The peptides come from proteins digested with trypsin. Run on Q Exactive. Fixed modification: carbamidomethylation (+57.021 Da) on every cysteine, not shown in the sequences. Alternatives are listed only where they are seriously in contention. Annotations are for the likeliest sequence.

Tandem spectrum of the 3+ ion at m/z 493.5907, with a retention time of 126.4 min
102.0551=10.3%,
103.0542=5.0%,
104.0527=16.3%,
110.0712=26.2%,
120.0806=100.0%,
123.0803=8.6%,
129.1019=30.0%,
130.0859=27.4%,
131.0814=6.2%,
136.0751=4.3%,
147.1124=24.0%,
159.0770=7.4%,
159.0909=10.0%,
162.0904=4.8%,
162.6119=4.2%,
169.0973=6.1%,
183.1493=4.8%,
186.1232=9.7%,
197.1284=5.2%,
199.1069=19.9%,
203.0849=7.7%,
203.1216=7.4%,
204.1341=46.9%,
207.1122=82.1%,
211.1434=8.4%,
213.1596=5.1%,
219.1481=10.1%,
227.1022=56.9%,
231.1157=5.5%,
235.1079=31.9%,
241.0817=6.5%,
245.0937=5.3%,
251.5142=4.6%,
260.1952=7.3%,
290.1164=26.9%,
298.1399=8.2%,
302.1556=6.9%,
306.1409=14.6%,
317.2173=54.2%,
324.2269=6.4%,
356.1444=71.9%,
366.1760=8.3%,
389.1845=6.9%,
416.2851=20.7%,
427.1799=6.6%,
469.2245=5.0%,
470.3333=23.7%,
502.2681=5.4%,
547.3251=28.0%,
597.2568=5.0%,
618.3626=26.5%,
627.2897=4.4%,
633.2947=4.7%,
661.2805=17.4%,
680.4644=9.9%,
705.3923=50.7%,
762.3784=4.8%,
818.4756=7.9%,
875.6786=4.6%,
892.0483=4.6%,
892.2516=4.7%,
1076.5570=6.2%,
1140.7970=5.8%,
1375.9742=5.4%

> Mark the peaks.
y1+ 147.1124
y2+ 204.1341
y3+ 317.2173
y4+ 416.2851
y5+ 547.3251
y6+ 618.3626
y7+ 705.3923
y8+ 818.4756
y10+ 1076.5570
b2+ 235.1079
b3+ 306.1409
b6+ 661.2805
y1-H2O+ 129.1019
y1-NH3+ 130.0859
y2-H2O+ 186.1232
a2+ 207.1122
internal SA-CO 131.0814
internal SA 159.0770
internal AP 169.0973
internal PE-CO 199.1069
internal AM 203.0849
internal MV-CO 203.1216
internal VL 213.1596
internal PE 227.1022
internal MV 231.1157
internal SAM 290.1164
internal APE 298.1399
internal PEE 356.1444
internal SAMV 389.1845
internal APEE 427.1799
internal PEEI 469.2245
Imm-E 102.0551
Imm-M 104.0527
Imm-F 120.0806

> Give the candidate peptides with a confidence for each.
  SFAPEEISAMVLGK (99%)

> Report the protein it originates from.
HSPA5 (MEDL_40066, A0A8S3T5E1), residues 156 to 169 (not unique: other genes encoding it, 1).

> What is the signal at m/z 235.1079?
At m/z 235.1079: b2+, corresponding to the first 2 residues (SF), charge 1+.

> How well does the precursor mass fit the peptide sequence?
Error +1.1 ppm vs. calculated m/z 493.5902.